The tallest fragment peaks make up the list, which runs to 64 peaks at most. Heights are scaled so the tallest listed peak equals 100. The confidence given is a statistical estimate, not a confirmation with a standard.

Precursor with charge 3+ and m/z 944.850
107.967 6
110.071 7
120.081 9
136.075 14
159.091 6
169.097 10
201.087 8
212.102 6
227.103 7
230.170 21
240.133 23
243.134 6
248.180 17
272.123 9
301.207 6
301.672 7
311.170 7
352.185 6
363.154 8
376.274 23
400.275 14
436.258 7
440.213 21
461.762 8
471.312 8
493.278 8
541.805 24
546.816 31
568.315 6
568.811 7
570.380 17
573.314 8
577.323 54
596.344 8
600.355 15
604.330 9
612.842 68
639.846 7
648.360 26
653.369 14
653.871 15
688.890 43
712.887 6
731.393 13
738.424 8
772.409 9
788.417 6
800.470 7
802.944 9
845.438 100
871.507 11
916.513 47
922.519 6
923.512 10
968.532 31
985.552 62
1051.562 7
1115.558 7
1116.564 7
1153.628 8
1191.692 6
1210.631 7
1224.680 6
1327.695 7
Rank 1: [TMT6plex]-LDHLVDLGVNAVEIM[Oxidation]PVAQFPGPR
P(correct): 0.90
Modifications: a TMT 6/10/11-plex tag on the N-terminus and oxidation on M15; Formula: C125[13C]4H207N32[15N]O36S; Calculated monoisotopic mass: 2831.5207 Da; Explained intensity: 32%; Source protein: Malto-oligosyltrehalose trehalohydrolase (treZ, A0A6P1ZES5); Protein positions: 139-162; Taxon: Oceanidesulfovibrio marinus; Neutral mass: 2831.528 Da
Labelled peaks:
107.967 6 ?
110.071 7 H immonium
120.081 9 F immonium
136.075 14 ?
159.091 6 ?
169.097 10 ?
201.087 8 ?
212.102 6 ?
227.103 7 ?
230.170 21 intact tag
240.133 23 ?
243.134 6 ?
248.180 17 ?
272.123 9 ?
301.207 6 ?
301.672 7 ?
311.170 7 ?
352.185 6 ?
363.154 8 ?
376.274 23 ?
400.275 14 ?
436.258 7 ?
440.213 21 ?
461.762 8 b6++
471.312 8 ?
493.278 8 ?
541.805 24 ?
546.816 31 b8++
568.315 6 ?
568.811 7 ?
570.380 17 ?
573.314 8 y5
577.323 54 b3-H2O
596.344 8 b9++
600.355 15 ?
604.330 9 ?
612.842 68 ?
639.846 7 ?
648.360 26 ?
653.369 14 b10++
653.871 15 b10++ M+1
688.890 43 b11++
712.887 6 ?
731.393 13 ?
738.424 8 b12++
772.409 9 y7
788.417 6 ?
800.470 7 ?
802.944 9 b13++
845.438 100 ?
871.507 11 ?
916.513 47 ?
922.519 6 b6
923.512 10 parent-CH4SO+++
968.532 31 y9
985.552 62 ?
1051.562 7 y10-CH4SO
1115.558 7 y10
1116.564 7 y10 M+1
1153.628 8 ?
1191.692 6 b9
1210.631 7 ?
1224.680 6 ?
1327.695 7 ?

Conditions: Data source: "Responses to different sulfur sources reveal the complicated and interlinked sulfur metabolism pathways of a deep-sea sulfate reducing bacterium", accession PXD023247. Sample organism: Oceanidesulfovibrio marinus. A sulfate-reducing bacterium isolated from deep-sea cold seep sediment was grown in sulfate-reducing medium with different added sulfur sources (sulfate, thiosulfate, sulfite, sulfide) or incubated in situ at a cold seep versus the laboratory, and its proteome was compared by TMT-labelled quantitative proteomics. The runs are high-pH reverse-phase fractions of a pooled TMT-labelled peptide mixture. Experimental condition: run type: fraction series; strain: CS1; material: cells. The protease used was trypsin. MS/MS on Q Exactive Plus, fragmentation by HCD.